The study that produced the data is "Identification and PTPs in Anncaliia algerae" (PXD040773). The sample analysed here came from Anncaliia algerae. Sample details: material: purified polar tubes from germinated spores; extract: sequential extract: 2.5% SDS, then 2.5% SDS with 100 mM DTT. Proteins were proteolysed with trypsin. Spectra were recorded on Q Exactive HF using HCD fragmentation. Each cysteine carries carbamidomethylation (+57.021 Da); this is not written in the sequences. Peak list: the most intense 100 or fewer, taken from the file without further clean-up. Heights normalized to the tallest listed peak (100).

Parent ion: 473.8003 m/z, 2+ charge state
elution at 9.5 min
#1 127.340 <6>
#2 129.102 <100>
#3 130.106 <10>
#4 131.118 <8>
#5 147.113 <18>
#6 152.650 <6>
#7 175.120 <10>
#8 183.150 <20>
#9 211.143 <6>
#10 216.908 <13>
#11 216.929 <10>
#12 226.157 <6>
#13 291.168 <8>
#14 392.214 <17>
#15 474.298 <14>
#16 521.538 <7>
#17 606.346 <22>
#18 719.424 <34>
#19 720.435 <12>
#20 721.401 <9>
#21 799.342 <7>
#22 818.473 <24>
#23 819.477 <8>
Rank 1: KVITITGSK, firm, 99%
Monoisotopic mass: 945.5859 Da
Mass error: +0.2 ppm
Intensity explained: 57%
Cleavages seen: 5 of 8
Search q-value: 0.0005
Species: Anncaliia algerae
Measured neutral mass: 945.586 Da
Annotated peaks:
| m/z | ion |
|---|---|
| 129.102 | y1-H2O |
| 719.424 | y7 |
| 606.346 | y6 |
| 147.113 | y1 |
| 392.214 | y4 |
| 130.106 | y1-H2O iso1 |
| 291.168 | y3 |
| 211.143 | b2-NH3 |